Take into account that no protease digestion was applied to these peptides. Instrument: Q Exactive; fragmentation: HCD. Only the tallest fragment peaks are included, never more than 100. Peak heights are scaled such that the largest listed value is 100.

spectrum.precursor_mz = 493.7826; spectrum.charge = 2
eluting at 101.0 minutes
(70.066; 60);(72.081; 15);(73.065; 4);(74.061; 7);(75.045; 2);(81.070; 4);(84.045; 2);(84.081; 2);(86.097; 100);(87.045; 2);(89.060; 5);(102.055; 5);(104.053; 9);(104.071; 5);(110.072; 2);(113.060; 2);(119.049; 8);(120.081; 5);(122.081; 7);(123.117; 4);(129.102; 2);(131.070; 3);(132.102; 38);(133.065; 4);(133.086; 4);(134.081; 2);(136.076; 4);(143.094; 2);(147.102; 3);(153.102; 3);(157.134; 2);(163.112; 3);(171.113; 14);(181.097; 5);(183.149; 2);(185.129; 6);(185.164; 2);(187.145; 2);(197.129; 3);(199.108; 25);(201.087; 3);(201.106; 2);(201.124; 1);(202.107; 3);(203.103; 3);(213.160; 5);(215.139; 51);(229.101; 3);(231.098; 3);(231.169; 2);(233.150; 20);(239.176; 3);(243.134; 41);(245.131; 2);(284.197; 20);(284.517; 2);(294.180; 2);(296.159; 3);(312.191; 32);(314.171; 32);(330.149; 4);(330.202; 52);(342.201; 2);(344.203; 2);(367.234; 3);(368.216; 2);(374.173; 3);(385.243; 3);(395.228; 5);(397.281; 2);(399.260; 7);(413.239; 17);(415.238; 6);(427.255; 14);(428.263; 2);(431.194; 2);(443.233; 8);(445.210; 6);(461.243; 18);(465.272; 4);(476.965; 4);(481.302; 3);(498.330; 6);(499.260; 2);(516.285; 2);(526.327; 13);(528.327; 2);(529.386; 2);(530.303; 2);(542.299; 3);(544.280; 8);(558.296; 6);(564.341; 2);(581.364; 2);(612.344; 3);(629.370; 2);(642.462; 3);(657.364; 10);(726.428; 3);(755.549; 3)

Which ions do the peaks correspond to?
132.102 y1
233.150 y2
330.202 y3
461.243 y4
243.134 b2
314.171 b3
427.255 b4
526.327 b5
657.364 b6
312.191 y3-H2O
443.233 y4-H2O
542.299 y5-H2O
726.428 y7-H2O
296.159 b3-H2O
215.139 a2
399.260 a4
498.330 a5
629.370 a6
157.134 AL-CO internal
171.113 PT-CO internal
181.097 PT-H2O internal
185.129 AL internal
185.164 LV-CO internal
199.108 PT internal
201.087 EA internal
201.106 MP-CO internal
213.160 LV internal
229.101 MP internal
284.197 ALV internal
330.149 MPT internal
413.239 EALV internal
415.238 ALVM internal
70.066 imm. P
72.081 imm. V
74.061 imm. T
84.045 imm. E-H2O
86.097 imm. L/I
102.055 imm. E
104.053 imm. M

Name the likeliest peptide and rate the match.
1. LEALVMPTL (0.99)

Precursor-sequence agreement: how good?
With a calculated m/z of 493.7832, the error comes to -1.2 ppm.